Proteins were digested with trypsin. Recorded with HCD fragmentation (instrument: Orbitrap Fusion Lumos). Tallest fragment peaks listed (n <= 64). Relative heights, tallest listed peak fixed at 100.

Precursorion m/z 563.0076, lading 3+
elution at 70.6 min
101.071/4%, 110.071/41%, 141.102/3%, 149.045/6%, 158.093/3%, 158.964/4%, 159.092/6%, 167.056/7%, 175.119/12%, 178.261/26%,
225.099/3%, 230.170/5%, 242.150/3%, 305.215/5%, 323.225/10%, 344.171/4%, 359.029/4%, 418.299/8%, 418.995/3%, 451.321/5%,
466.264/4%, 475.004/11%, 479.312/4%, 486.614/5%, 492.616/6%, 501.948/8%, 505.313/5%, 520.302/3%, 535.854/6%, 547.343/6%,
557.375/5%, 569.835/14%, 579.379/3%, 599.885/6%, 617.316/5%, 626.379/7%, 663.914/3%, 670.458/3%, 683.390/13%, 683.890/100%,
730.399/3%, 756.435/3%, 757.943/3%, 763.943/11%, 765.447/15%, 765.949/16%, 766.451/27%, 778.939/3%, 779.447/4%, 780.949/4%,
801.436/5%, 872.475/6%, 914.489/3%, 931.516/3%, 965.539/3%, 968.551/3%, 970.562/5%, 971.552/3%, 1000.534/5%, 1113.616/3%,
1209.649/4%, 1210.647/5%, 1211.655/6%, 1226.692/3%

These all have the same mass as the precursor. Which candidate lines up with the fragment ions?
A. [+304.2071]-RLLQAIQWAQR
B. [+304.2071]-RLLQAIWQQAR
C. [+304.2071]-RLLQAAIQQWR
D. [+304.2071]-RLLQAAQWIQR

C = [+304.2071]-RLLQAAIQQWR. The matched b and y ions number 6 for A, 6 for B, 12 for C and 8 for D.

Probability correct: 0.99
Fragment assignments: Imm-Q (101.071); y1-NH3 (158.093); Imm-W (159.092); y1 (175.119); tag ion (305.215); y2-NH3 (344.171); b6++ (479.312); b7++ (535.854); b2-NH3 (557.375); b8++ (599.885); y4 (617.316); b9++ (663.914); b3-NH3 (670.458); y5 (730.399); y6 (801.436); y7 (872.475); y8 (1000.534); y9 (1113.616); y10 (1226.692)